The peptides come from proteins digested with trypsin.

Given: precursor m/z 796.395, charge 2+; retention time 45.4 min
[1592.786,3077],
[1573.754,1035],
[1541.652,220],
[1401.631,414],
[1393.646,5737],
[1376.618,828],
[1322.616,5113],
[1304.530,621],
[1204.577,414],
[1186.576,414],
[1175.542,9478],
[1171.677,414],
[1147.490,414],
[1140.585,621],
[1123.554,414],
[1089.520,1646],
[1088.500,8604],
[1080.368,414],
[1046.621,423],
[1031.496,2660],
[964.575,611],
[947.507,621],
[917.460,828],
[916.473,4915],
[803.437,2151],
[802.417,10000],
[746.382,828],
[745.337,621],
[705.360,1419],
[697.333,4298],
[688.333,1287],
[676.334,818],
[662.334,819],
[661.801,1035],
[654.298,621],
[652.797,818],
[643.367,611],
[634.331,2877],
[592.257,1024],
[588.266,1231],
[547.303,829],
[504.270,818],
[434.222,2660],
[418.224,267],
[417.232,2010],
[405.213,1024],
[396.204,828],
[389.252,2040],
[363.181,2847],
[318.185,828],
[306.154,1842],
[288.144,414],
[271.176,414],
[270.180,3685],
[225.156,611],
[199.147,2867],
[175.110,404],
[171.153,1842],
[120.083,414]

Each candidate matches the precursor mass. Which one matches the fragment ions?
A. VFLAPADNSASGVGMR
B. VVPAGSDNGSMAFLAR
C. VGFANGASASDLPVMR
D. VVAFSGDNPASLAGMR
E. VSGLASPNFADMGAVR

D, i.e. VVAFSGDNPASLAGMR. In terms of matched b and y ions, the counts are 2 for A, 3 for B, 2 for C, 20 for D and 0 for E.

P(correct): 0.99
Ions assigned: 306.154 = y2; 363.181 = y3; 434.222 = y4; 547.303 = y5; 634.331 = y6; 705.360 = y7; 802.417 = y8; 916.473 = y9; 1031.496 = y10; 1088.500 = y11; 1175.542 = y12; 588.266 = y12 2+; 1322.616 = y13; 661.801 = y13 2+; 1393.646 = y14; 697.333 = y14 2+; 199.147 = b2; 270.180 = b3; 504.270 = b5; 676.334 = b7; 288.144 = y2-H2O; 688.333 = y7-NH3; 652.797 = y13-H2O 2+; 1376.618 = y14-NH3; 1140.585 = b12-H2O; 171.153 = a2; 318.185 = internal VAF; 405.213 = internal VAFS; 120.083 = immonium F; 1089.520 = y11 isotope